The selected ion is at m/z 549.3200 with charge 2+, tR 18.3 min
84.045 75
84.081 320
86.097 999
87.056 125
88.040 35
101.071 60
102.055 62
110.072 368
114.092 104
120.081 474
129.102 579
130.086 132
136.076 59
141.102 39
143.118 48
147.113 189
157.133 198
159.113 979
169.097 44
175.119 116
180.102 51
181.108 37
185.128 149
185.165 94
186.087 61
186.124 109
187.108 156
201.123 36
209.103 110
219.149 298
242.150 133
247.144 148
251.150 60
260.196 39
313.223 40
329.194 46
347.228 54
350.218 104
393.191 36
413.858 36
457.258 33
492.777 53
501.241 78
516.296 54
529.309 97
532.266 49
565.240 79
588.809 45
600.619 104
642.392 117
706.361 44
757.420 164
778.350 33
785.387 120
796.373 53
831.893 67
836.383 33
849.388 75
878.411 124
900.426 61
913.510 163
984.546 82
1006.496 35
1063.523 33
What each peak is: y1 (147.113), y4 (529.309), y5 (642.392), y6 (757.420), y8 (913.510), y8 2+ (457.258), y9 (984.546), y9 2+ (492.777), b2 (185.128), b3 (242.150), y1-H2O (129.102), y1-NH3 (130.086), a2 (157.133), E-H2O immonium (84.045), K-NH3 immonium (84.081), L/I immonium (86.097), D immonium (88.040), E immonium (102.055)
Interpretation: IAGVDLPREK
ID confidence: almost certain
Other possibilities: none in contention
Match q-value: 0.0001
From protein: Small ribosomal subunit protein uS13 (rpsM, C7GCX8)
Neutral mass: 1096.625 Da
Likely interfering peptide: VFANVGDAM[Oxidation]R (2+, m/z 548.27): y1 (175.119), b2 (247.144), y3 (393.191), y5 (565.240), y7 (778.350), y8 (849.388)

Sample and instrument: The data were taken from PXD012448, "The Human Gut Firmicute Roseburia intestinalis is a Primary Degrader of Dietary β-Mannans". Organism of origin: Roseburia intestinalis L1-82. The proteins had been digested by trypsin. MS2 spectra: HCD, acquired on Q Exactive.